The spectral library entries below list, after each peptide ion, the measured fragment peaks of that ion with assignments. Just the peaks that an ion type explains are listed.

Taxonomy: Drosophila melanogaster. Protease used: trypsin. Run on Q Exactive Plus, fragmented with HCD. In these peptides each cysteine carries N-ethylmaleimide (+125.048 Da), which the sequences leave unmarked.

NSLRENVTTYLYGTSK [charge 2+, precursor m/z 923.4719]
129.1026		45 <y1-H2O>
130.0863		14 <y1-NH3>
136.0756		38 <imm. Y>
147.1129		33 <y1>
201.1236		11 <internal SL>
216.1347		10 <y2-H2O>
234.1453		50 <y2>
335.1937		22 <y3>
374.2033		18 <y4-H2O>
392.2143		68 <y4>
471.2677		9 <b4>
499.2583		16 <b9-H2O++>
555.2775		57 <y5>
580.7889		30 <b10-H2O++>
589.7939		14 <b10++>
600.3112		9 <b5>
668.3601		31 <y6>
813.4240		17 <b7>
831.4281		11 <y7>
914.4681		100 <b8>
1015.5215		25 <b9>
1033.5258		10 <y9>
1178.5819		39 <b10>
1263.6725		12 <a11>
1291.6648		61 <b11>
1454.7349		48 <b12>
1511.7379		21 <b13>
1612.8040		24 <b14>
1699.8281		9 <b15>
Certainty: 0.99

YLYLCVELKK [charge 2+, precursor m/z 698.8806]
102.0554		4 <imm. E>
129.1025		16 <y1-H2O>
130.0862		5 <y1-NH3>
136.0758		80 <imm. Y>
147.1130		9 <y1>
249.1598		100 <a2>
275.2077		6 <y2>
277.1547		48 <b2>
388.2921		6 <y3>
440.2180		10 <b3>
457.1738		4 <internal CVE>
505.2093		4 <internal YLC>
517.3343		4 <y4>
560.8074		20 <y8++>
570.2592		4 <internal LCVE>
616.4007		5 <y5>
617.3513		7 <y9++>
844.4604		26 <y6>
957.5442		32 <y7>
1120.6064		62 <y8>
1233.6915		6 <y9>
Certainty: 0.99

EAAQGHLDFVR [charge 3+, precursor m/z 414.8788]
86.0971		100 <imm. L/I>
101.0714		18 <imm. Q>
102.0555		14 <a1>
110.0717		20 <imm. H>
112.0872		7 <imm. R-NH3>
120.0811		26 <imm. F>
173.0923		19 <a2>
175.1192		38 <y1>
183.0765		23 <b2-H2O>
195.0879		28 <internal GH>
200.1031		12 <internal AQ>
201.0869		8 <b2>
254.1135		9 <b3-H2O>
271.1399		10 <internal AAQ>
393.7169		25 <y6++>
421.2568		19 <y3>
422.2275		47 <y7++>
477.2518		23 <y8-H2O++>
477.7439		59 <y8-NH3++>
486.2571		8 <y8++>
521.7750		24 <y9++>
536.2836		32 <y4>
649.3676		36 <y5>
843.4471		12 <y7>
Certainty: 0.99

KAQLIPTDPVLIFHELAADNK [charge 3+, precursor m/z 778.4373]
197.1287		6 <internal PV>
200.1032		9 <internal AQ>
200.1395		8 <b2>
242.1499		10 <internal QL>
244.1293		6 <y2-NH3>
261.1559		49 <y2>
310.1877		6 <b3-H2O>
310.2127		8 <internal PVL>
311.1715		6 <b3-NH3>
313.1871		18 <internal AQL>
314.1348		17 <internal PTD>
328.1983		8 <b3>
355.2341		11 <internal QLI>
376.1828		8 <y3>
424.2549		7 <b4-NH3>
426.2714		6 <internal AQLI>
441.2823		19 <b4>
447.2201		9 <y4>
449.2252		13 <y8++>
482.7773		20 <b9++>
510.2556		7 <internal PTDPV>
518.2577		10 <y5>
522.7596		9 <y9++>
526.3715		20 <a5>
532.3116		7 <b10++>
537.3394		12 <b5-NH3>
554.3666		87 <b5>
579.3022		6 <y10++>
588.8541		7 <b11++>
623.3407		11 <internal PTDPVL>
631.3422		11 <y6>
635.8436		10 <y11++>
733.9033		42 <y13++>
760.3845		21 <y7>
772.7620		10 <precursor-NH3+++>
791.4178		9 <y14++>
851.9799		8 <b15++>
867.4939		41 <b8>
881.4630		6 <y16-H2O++>
890.4678		100 <y16++>
897.4429		33 <y8>
944.0424		7 <b17++>
947.0099		18 <y17++>
1037.0739		21 <b19++>
1044.5110		39 <y9>
1063.6145		22 <b10>
1094.5946		6 <y20-NH3++>
1157.5950		22 <y10>
1176.6993		15 <b11>
1270.6803		16 <y11>
1289.7838		7 <b12>
1436.8533		6 <b13>
1466.8019		14 <y13>
1779.9293		8 <y16>
Certainty: 0.99